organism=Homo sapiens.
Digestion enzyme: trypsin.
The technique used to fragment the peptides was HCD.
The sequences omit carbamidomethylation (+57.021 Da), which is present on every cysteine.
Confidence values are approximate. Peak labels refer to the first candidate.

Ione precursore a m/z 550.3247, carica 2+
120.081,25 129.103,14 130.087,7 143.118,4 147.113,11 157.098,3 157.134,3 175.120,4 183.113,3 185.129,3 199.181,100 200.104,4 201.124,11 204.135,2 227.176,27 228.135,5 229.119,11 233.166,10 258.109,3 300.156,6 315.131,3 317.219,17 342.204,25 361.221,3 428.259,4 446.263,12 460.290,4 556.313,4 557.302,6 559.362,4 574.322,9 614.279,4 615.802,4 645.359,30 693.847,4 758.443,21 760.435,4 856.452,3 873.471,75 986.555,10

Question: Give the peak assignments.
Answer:
mz,ion
147.113,y1+
317.219,y3+
446.263,y4+
574.322,y5+
645.359,y6+
758.443,y7+
873.471,y8+
986.555,y9+
227.176,b2+
342.204,b3+
129.103,y1-H2O+
130.087,y1-NH3+
556.313,y5-H2O+
856.452,y8-NH3+
199.181,a2+
157.134,LA-CO internal
185.129,LA internal
200.104,AQ internal
201.124,LD-CO internal
229.119,LD internal
258.109,QE internal
300.156,DLA internal
315.131,QEG internal

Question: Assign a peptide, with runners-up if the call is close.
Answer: LLDLAQEGLK, probability 0.99

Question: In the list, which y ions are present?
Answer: y1, y3, y4, y5, y6, y7, y8 and y9.